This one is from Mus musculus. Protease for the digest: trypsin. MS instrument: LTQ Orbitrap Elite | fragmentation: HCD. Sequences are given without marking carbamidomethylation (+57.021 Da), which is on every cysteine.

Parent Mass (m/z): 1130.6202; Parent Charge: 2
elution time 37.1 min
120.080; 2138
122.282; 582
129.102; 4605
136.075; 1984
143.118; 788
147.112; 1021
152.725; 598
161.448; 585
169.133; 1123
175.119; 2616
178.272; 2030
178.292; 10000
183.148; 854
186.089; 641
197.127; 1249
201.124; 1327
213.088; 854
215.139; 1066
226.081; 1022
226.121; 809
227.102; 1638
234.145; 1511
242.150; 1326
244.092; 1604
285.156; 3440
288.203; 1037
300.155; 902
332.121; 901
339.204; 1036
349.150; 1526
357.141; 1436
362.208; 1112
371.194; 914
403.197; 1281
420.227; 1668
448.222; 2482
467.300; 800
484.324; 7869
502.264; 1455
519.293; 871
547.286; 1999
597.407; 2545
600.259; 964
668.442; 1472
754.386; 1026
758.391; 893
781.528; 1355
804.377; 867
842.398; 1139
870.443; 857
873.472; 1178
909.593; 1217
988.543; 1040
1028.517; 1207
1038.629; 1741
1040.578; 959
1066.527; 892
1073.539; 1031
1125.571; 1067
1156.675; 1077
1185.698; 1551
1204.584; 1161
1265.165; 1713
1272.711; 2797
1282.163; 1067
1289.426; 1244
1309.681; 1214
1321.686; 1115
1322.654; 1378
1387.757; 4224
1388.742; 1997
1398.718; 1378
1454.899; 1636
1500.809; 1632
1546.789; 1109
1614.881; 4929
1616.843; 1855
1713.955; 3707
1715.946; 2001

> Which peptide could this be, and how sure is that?
- VGQYVVNLDSFEQLALPVLR [99%]

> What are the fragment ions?
imm F (120.080); a2 (129.102); imm Y (136.075); PV-CO internal (169.133); y1 (175.119); GQ internal (186.089); PV internal (197.127); QL internal (242.150); b3 (285.156); y2 (288.203); GQY internal (349.150); YVV internal (362.208); EQL internal (371.194); a4 (420.227); b4 (448.222); y4-NH3 (467.300); y4 (484.324); a5 (519.293); b5 (547.286); y5 (597.407); y6 (668.442); y7 (781.528); y8 (909.593); y17^2 (988.543); y9 (1038.629); y10 (1185.698); y12 (1387.757); y14 (1614.881); y15 (1713.955)

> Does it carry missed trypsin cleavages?
None were missed.

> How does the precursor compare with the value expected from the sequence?
theoretical_mz=1130.6204; error=-0.2 ppm.